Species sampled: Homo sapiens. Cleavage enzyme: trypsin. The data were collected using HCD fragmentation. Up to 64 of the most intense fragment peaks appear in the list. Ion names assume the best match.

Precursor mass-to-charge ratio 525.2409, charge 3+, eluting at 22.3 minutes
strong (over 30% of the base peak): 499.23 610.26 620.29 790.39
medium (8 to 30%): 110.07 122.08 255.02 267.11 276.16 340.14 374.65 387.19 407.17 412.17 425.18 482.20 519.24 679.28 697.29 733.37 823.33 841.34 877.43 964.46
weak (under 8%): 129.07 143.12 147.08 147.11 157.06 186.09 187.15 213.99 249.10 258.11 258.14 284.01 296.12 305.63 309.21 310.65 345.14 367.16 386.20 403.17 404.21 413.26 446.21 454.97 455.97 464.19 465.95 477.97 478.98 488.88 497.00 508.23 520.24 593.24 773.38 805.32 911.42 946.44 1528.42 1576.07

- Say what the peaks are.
  110.07 is immonium H; 147.11 is y_1; 186.09 is internal GQ; 249.10 is b_2-H2O; 258.11 is internal QE; 258.14 is y_2-H2O; 267.11 is b_2; 276.16 is y_2; 305.63 is b_6 2+; 310.65 is y_5 2+; 340.14 is b_7-H2O 2+; 345.14 is internal TDQ; 386.20 is y_3-H2O; 387.19 is y_3-NH3; 404.21 is y_3; 407.17 is b_4-H2O; 412.17 is b_9-H2O 2+; 425.18 is b_4; 464.19 is b_5-H2O; 482.20 is b_5; 519.24 is y_4; 593.24 is b_6-NH3; 610.26 is b_6; 620.29 is y_5; 679.28 is b_7-H2O; 697.29 is b_7; 733.37 is y_6; 790.39 is y_7; 823.33 is b_9-H2O; 841.34 is b_9; 877.43 is y_8; 946.44 is y_9-H2O; 964.46 is y_9

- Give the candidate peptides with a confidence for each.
  #1 HEGTGQSSGITDQEK (99%)

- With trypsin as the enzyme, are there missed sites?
  Missed sites: 0.

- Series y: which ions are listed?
  y1, y2, y3, y4, y5, y6, y7, y8 and y9.

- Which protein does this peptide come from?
  CCR4-NOT transcription complex subunit 10 (CNOT10, Q9H9A5), residues 14 to 28.